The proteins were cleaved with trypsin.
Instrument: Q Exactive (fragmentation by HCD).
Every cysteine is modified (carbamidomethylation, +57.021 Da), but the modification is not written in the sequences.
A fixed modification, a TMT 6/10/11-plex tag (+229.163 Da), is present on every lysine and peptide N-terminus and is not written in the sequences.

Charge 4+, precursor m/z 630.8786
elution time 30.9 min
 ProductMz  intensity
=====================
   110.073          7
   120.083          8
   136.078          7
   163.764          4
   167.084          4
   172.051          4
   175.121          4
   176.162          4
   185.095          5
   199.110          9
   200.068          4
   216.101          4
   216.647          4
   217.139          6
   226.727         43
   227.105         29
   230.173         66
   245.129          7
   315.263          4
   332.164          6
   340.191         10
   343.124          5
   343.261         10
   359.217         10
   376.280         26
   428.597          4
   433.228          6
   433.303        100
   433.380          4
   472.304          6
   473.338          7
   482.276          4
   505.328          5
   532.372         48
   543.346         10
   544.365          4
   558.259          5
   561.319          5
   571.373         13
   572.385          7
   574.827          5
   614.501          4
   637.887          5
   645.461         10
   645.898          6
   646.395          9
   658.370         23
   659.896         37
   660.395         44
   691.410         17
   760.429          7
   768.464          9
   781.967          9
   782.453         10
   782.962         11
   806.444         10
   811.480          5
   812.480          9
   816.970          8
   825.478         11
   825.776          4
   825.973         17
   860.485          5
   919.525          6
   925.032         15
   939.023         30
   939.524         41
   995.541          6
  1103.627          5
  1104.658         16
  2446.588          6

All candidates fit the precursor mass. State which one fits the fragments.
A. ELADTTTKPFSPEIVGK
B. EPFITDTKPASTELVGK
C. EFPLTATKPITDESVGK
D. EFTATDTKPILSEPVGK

Option A: ELADTTTKPFSPEIVGK. Matched b and y ions: 12 for A, 5 for B, 5 for C and 5 for D.

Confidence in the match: 0.99
Fragment assignments:
immonium F	120.083
whole tag	230.173
internal PFS	332.164
internal PEI	340.191
b1	359.217
y1	376.280
y2	433.303
b2	472.304
y3	532.372
b3	543.346
internal PFSPE	558.259
y4	645.461
b4	658.370
b8²⁺	659.896
b8²⁺ 13C	660.395
b10²⁺	781.967
b11-NH3²⁺	816.970
b11²⁺	825.478
b11²⁺ 13C	825.973
b6	860.485